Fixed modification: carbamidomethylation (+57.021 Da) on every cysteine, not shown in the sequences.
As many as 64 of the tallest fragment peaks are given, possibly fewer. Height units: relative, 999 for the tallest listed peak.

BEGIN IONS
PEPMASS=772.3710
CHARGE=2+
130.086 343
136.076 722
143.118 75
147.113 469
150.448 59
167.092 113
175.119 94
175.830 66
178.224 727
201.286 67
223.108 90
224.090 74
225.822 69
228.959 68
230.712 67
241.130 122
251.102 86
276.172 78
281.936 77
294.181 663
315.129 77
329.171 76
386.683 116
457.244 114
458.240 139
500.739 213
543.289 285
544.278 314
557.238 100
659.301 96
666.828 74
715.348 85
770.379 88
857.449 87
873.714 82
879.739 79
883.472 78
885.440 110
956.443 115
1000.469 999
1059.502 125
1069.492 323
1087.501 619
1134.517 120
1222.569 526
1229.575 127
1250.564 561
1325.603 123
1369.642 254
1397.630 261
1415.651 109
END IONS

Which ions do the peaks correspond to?
1000.47 → b7
136.08 → imm Y
294.18 → y2
1087.50 → b8
1250.56 → b9
1222.57 → a9
147.11 → y1
130.09 → y1-NH3
1069.49 → b8-H2O
544.28 → y4
1397.63 → b10
1369.64 → a10
500.74 → b7++
1059.50 → a8
457.24 → y3
1415.65 → y10
223.11 → internal SY-CO
251.10 → internal SY
276.17 → y2-H2O

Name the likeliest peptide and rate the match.
KIFLMWT(ph)SYFK
P(correct): 95%

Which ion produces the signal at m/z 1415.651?
m/z 1415.651 = y10; the last 10 residues (IFLMWTSYFK), charge 1+.

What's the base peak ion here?
That's b7 at m/z 1000.469, in other words the first 7 residues (KIFLMWT), charge 1+.

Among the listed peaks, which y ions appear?
y1, y2, y3, y4 and y10.

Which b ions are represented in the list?
b7, b8, b9 and b10.